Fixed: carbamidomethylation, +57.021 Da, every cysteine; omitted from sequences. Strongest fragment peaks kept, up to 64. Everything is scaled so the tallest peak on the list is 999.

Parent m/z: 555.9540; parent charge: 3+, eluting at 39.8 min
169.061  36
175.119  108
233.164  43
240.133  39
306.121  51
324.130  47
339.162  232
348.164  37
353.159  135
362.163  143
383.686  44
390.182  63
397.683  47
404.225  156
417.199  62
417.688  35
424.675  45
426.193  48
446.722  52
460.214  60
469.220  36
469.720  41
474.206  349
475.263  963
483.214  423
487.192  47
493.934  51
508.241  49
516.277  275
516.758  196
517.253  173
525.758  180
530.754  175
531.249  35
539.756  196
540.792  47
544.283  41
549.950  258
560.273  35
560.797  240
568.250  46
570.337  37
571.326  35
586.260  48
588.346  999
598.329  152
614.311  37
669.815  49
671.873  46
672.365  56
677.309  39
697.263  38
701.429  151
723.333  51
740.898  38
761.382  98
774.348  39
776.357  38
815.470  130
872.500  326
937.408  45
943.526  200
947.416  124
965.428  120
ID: EGHYVHAGNIIATQR (high)
Modified residues: none
Monoisotopic mass: 1664.8383 Da
Precursor error: +1.1 ppm
Source protein: Large ribosomal subunit protein bL27m (MRPL27, Q9P0M9)
Neutral mass: 1664.840 Da
Assignments: 175.12 (y1); 404.23 (y3); 475.26 (y4); 588.35 (y5); 701.43 (y6); 815.47 (y7); 872.50 (y8); 943.53 (y9); 540.79 (y10++); 671.87 (y12++); 493.93 (y13+++); 324.13 (b3); 487.19 (b4); 586.26 (b5); 362.16 (b6++); 397.68 (b7++); 426.19 (b8++); 965.43 (b9); 483.21 (b9++); 539.76 (b10++); 570.34 (y5-H2O); 571.33 (y5-NH3); 169.06 (b2-H2O); 306.12 (b3-H2O); 568.25 (b5-H2O); 353.16 (b6-H2O++); 776.36 (b7-H2O); 947.42 (b9-H2O); 474.21 (b9-H2O++); 530.75 (b10-H2O++); 531.25 (b10-NH3++); 549.95 (parent-H2O+++)

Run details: The material is from Homo sapiens. Recorded for this sample: strain: NB4; material: cells; medium: RPMI-1640; method: label-free nanoLC-MS/MS, Q Exactive, Top10 HCD. The peptide ions were fragmented by HCD.